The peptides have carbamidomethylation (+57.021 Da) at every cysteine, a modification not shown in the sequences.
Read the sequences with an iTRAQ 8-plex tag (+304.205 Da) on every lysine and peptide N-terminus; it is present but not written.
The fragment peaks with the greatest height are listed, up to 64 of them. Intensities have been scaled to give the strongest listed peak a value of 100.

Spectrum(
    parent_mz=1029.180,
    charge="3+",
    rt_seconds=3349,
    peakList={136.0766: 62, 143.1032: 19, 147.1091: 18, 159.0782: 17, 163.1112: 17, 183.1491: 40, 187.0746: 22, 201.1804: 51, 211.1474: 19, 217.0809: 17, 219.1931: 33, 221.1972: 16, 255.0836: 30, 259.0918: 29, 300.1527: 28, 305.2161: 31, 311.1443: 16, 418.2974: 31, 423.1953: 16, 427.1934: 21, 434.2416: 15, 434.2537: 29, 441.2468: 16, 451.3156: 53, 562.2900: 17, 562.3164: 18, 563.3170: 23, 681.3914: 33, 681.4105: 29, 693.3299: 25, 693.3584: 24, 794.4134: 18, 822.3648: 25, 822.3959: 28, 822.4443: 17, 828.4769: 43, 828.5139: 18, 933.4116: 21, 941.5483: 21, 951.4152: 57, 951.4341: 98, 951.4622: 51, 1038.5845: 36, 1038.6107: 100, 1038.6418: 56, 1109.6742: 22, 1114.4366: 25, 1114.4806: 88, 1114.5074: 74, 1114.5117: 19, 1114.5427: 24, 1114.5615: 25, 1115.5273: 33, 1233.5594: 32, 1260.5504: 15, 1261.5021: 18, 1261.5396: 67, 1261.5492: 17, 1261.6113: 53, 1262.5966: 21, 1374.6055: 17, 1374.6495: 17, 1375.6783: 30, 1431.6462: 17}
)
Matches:
- EQMEEYFIGELDTSAPIFTEK (99%)
Modifications: only the fixed ones | Monoisotopic mass: 3084.5463 Da | Matched intensity: 40% | Cleavages seen: 15 of 20 | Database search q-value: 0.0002 | Stretches of unproven order: E10-S14, T19-E20
Marked peaks: Y immonium 136.08 | int IGE 300.15 | tag ion 305.22 | b1 434.25 | y1 451.32 | b2 562.32 | y2-17 563.32 | y3 681.41 | b3 693.36 | b4 822.40 | y4 828.48 | b5-18 933.41 | y5 941.55 | b5 951.43 | y6 1038.61 | y7 1109.67 | b6 1114.51 | a7 1233.56 | b7 1261.55 | y19(2+) 1262.60 | b8 1374.65 | b9 1431.65

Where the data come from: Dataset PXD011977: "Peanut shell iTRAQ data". Sample: Arachis hypogaea. Experimental condition: run type: fraction series; material: shell; extract: high-pH reversed-phase peptide fraction; itraq channels: mixed treatment conditions. Digest: trypsin. MS instrument: TripleTOF 5600.